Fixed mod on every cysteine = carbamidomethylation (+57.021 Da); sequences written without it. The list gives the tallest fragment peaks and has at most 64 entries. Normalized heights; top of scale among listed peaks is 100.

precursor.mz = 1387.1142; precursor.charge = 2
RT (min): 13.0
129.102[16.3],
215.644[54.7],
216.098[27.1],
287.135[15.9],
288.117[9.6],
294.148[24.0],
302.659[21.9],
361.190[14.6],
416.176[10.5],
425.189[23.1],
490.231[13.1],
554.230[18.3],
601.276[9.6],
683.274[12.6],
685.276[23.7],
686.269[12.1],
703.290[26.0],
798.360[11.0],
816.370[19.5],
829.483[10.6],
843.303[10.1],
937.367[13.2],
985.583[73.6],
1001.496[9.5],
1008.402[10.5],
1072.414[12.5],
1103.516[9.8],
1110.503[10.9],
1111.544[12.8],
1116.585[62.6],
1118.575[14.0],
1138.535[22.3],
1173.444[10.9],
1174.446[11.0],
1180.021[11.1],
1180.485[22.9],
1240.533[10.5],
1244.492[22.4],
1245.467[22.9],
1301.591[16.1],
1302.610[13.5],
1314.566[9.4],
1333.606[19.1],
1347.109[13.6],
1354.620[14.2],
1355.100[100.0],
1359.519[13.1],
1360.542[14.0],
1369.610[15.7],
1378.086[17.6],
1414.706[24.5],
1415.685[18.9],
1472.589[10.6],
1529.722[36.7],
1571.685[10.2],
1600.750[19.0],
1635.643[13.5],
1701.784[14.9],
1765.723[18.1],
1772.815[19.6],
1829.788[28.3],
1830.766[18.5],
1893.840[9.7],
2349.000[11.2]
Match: SQAETGEIKGHYLN(deam)ATAGTCEEMM(ox)K - 98%
Molecular formula: C113H181N31O44S3
Monoisotopic mass: 2772.2041 Da
Mass error: +3.5 ppm
Matched intensity: 57%
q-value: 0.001
Peak labels:
129.102[16.3] = y1-18,
215.644[54.7] = none,
216.098[27.1] = b2,
287.135[15.9] = b3,
288.117[9.6] = int ETG,
294.148[24.0] = y2,
302.659[21.9] = none,
361.190[14.6] = y3-64,
416.176[10.5] = b4,
425.189[23.1] = y3,
490.231[13.1] = y4-64,
554.230[18.3] = y4,
601.276[9.6] = none,
683.274[12.6] = y5,
685.276[23.7] = b7-18,
686.269[12.1] = b7-17,
703.290[26.0] = b7,
798.360[11.0] = b8-18,
816.370[19.5] = b8,
829.483[10.6] = none,
843.303[10.1] = y6,
937.367[13.2] = y8-64,
985.583[73.6] = none,
1001.496[9.5] = b10,
1008.402[10.5] = none,
1072.414[12.5] = y9,
1103.516[9.8] = none,
1110.503[10.9] = b21^2,
1111.544[12.8] = none,
1116.585[62.6] = none,
1118.575[14.0] = none,
1138.535[22.3] = b11,
1173.444[10.9] = y10,
1174.446[11.0] = y10 13C,
1180.021[11.1] = none,
1180.485[22.9] = none,
1240.533[10.5] = b23^2,
1244.492[22.4] = y11,
1245.467[22.9] = none,
1301.591[16.1] = b12,
1302.610[13.5] = none,
1314.566[9.4] = none,
1333.606[19.1] = none,
1347.109[13.6] = none,
1354.620[14.2] = none,
1355.100[100.0] = parent-64^2,
1359.519[13.1] = y12,
1360.542[14.0] = none,
1369.610[15.7] = none,
1378.086[17.6] = parent-18^2,
1414.706[24.5] = b13,
1415.685[18.9] = none,
1472.589[10.6] = y13,
1529.722[36.7] = b14,
1571.685[10.2] = none,
1600.750[19.0] = b15,
1635.643[13.5] = y14,
1701.784[14.9] = b16,
1765.723[18.1] = none,
1772.815[19.6] = b17,
1829.788[28.3] = none,
1830.766[18.5] = none,
1893.840[9.7] = y17-64,
2349.000[11.2] = b22

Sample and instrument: Organism(s): Brachypodium distachyon. Conditions of this sample: material: leaf; health: healthy; extract: co-immunoprecipitation eluate, in-gel trypsin digest. Digestion: trypsin. Recorded with HCD fragmentation (instrument: Q Exactive HF).